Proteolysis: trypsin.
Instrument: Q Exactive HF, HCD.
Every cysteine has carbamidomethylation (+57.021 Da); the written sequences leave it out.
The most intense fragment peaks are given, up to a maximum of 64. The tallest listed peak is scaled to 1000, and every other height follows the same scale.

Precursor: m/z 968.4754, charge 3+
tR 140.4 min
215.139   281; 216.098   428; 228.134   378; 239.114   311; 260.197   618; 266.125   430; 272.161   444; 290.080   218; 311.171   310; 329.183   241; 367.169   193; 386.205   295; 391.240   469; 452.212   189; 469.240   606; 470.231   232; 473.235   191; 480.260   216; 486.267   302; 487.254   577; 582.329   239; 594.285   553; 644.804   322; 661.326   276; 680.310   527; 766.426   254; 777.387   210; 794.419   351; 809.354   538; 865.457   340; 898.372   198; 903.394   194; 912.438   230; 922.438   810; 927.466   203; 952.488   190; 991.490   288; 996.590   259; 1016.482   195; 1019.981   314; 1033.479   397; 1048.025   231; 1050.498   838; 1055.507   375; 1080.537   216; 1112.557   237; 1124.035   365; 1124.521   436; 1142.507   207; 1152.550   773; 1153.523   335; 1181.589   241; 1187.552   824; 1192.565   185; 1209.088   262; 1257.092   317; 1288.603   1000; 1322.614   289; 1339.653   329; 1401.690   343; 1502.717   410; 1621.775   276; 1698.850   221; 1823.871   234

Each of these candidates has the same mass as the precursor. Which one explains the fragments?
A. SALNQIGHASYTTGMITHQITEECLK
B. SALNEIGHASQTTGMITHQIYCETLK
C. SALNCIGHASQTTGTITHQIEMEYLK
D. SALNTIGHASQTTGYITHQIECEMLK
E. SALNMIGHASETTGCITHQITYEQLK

Choose D, SALNTIGHASQTTGYITHQIECEMLK. How many b and y ions match? 6 for A, 4 for B, 4 for C, 36 for D and 4 for E.

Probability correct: 99%
Assigned peaks:
y10: 1288.603
y8: 1050.498
y9: 1187.552
y7: 922.438
y20++: 1152.550
y2: 260.197
b5-H2O: 469.240
b5: 487.254
y9++: 594.285
y6: 809.354
y5: 680.310
y3: 391.240
b3: 272.161
internal HQ: 266.125
internal NT: 216.098
b15: 1502.717
y8-NH3: 1033.479
internal LN: 228.134
y18++: 1055.507
y19++: 1124.035
b8: 794.419
y11: 1401.690
b9: 865.457
b14: 1339.653
y10++: 644.804
b23++: 1257.092
y17++: 1019.981
internal TH: 239.114
internal LNT-H2O: 311.171
b4: 386.205
b24++: 1322.614
b19++: 991.490
internal TI: 215.139
b14-H2O++: 661.326
y13: 1621.775
y21++: 1209.088
a8: 766.426
b12: 1181.589
internal LNT: 329.183
b6-H2O: 582.329
b21++: 1112.557
y15: 1823.871
b5-NH3: 470.231
b20++: 1048.025
y15++: 912.438
b17-H2O: 1698.850
internal EC: 290.080
b11: 1080.537
internal ITHQ: 480.260
b8-NH3: 777.387
b18++: 927.466
b10: 952.488
b22++: 1192.565